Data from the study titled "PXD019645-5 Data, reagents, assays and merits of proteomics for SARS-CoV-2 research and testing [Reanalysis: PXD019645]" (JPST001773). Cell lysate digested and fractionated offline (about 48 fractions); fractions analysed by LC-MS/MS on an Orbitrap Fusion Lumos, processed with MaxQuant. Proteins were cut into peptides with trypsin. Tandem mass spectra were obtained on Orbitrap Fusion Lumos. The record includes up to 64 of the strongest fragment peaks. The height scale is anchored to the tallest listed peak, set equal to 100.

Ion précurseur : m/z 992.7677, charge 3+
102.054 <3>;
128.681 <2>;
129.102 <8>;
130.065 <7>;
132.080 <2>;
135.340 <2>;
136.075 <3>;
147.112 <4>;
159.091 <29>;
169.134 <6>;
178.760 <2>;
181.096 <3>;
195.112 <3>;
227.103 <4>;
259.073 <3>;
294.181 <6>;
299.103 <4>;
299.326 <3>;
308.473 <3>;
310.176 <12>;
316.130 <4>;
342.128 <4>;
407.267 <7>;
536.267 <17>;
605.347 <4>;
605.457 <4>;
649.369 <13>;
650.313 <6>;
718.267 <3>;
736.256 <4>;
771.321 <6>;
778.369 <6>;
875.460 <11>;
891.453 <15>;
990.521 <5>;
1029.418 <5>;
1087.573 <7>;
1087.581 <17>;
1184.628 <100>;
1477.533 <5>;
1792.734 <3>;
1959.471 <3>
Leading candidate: KPEDWDEEM(+15.99)DGEWEPPVIQNPEYK
Estimated confidence: 0.99
Formula: C132H186N30O47S
Matched intensity: 73%
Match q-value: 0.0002
Neutral mass: 2975.281 Da
Residues the ladder does not order: K1-D6, M9-E12, W13-E14, P21-E22
Annotation: 1184.63 [y10], 159.09 [imm. W], 536.27 [y4], 1087.58 [y9], 891.45 [y7], 310.18 [y2], 129.10 [y1-H2O], 294.18 [internal PPV], 778.37 [y6], 650.31 [y5], 771.32 [b6], 1477.53 [b12], 1029.42 [b8], 990.52 [y8], 147.11 [y1], 227.10 [b4-NH3^2], 342.13 [internal PED], 316.13 [internal EW], 102.05 [imm. E], 195.11 [internal PP], 136.08 [imm. Y]